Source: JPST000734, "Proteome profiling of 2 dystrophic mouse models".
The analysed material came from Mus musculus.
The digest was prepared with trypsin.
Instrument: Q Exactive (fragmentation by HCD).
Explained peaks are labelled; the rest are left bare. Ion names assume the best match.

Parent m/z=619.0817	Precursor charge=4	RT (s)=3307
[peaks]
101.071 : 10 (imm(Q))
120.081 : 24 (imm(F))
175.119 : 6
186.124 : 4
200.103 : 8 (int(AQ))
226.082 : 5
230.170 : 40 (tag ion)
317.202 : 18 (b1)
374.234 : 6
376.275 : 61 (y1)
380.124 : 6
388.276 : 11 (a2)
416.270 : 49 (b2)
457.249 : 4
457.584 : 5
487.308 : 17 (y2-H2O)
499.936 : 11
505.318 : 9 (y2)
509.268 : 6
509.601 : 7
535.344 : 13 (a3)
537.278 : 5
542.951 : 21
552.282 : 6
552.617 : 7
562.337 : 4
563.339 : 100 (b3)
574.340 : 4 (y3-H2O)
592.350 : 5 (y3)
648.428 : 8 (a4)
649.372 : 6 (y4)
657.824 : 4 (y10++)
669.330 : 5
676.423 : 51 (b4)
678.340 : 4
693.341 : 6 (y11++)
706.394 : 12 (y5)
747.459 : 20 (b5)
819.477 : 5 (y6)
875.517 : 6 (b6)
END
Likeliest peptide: [TMT6plex]-SVFIAQNVASLQELGGSEK[TMT6plex], carrying a calcium ion in place of two protons (+37.947 Da) at an undetermined site
Confidence: probable
Taxon: Mus musculus
Observed mass: 2472.298 Da